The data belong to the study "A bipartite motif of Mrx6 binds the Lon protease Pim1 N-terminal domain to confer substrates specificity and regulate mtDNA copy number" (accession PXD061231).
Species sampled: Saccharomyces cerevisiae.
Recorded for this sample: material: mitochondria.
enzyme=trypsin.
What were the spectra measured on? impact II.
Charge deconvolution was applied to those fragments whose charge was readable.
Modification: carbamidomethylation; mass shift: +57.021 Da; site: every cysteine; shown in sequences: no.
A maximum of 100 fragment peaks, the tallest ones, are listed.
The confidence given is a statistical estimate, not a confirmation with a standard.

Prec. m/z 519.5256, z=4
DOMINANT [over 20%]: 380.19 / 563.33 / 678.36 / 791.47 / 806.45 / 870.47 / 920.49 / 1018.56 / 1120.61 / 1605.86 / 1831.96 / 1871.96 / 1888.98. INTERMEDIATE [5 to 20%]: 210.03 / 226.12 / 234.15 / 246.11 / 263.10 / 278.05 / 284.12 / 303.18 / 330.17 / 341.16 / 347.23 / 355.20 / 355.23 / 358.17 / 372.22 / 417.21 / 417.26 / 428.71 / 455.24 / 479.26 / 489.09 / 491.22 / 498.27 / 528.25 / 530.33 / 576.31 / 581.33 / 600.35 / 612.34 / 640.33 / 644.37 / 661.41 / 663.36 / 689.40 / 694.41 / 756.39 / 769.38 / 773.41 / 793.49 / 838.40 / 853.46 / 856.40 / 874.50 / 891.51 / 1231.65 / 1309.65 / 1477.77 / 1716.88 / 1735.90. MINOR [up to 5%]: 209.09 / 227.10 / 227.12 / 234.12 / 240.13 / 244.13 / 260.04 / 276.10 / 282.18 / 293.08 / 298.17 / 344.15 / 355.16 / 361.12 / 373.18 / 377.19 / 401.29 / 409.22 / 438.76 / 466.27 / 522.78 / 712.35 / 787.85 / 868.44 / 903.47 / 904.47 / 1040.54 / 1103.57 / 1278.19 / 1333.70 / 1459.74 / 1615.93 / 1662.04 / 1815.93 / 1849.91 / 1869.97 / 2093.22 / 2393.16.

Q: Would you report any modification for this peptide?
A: Modifications to report: none.

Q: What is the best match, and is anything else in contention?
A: SVGPEKDIESINKDFLQR (99%)

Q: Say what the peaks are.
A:
226.12	b3-H2O
284.12	internal GPE
303.18	y2
330.17	internal IES
355.20	internal PEK
563.33	y4
663.36	y17+++
678.36	y5
712.35	internal PEKDIE
806.45	y6
903.47	y7-NH3
904.47	y7-NH3 isotope
920.49	y7
1120.61	y9
1231.65	y10-H2O
1459.74	y12-H2O
1477.77	y12
1605.86	y13
1716.88	y14-H2O
1831.96	y15
1871.96	y16-NH3
1888.98	y16

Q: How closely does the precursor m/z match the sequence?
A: Expected m/z 519.5246; deviation +1.8 ppm.